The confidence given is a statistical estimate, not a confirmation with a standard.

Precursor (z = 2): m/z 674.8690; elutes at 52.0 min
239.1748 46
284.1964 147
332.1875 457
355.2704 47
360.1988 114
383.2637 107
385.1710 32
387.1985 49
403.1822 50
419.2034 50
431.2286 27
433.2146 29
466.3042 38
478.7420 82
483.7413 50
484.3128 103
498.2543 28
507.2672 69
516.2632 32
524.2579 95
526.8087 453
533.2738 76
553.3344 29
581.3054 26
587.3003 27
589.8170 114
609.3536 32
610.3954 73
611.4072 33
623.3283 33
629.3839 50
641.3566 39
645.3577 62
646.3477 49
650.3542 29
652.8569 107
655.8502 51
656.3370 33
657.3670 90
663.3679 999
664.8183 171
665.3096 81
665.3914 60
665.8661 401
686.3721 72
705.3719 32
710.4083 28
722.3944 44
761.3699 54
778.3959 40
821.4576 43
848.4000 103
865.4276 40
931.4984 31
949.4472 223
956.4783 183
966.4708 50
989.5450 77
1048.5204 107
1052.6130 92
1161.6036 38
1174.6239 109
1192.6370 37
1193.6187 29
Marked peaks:
m/z 663.3679: y6
m/z 332.1875: y6++
m/z 665.8661: prec-H2O++
m/z 949.4472: y9-NH3
m/z 284.1964: b3
m/z 360.1988: y4
m/z 589.8170: y11++
m/z 1174.6239: b12
m/z 1048.5204: y10-NH3
m/z 383.2637: b4
m/z 484.3128: b5
m/z 848.4000: y8-NH3
m/z 989.5450: b9
m/z 533.2738: y10++
m/z 686.3721: b7
m/z 761.3699: y7-NH3
m/z 403.1822: int VTSD
m/z 483.7413: y9++
m/z 966.4708: y9
m/z 419.2034: int DFR
m/z 646.3477: y6-NH3
m/z 355.2704: a4
m/z 865.4276: y8
m/z 778.3959: y7
m/z 1161.6036: y11-NH3
m/z 466.3042: b5-H2O
m/z 433.2146: y8++
m/z 553.3344: b6-H2O
m/z 581.3054: y11-NH3++
Plausible peptides:
#1 AVIVTSDFRGGAR (prob. 99%)
Modifications: none
Chemical formula: C58H97N19O18
Mass error: -1.8 ppm
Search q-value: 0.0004
Observed mass: 1347.723 Da

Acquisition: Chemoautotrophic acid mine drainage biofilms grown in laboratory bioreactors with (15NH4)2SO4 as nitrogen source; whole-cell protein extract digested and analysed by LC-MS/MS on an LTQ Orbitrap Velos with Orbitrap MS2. Peptides were produced with trypsin as the protease. Peptides were fragmented with CID and the spectra were recorded on LTQ Orbitrap Velos.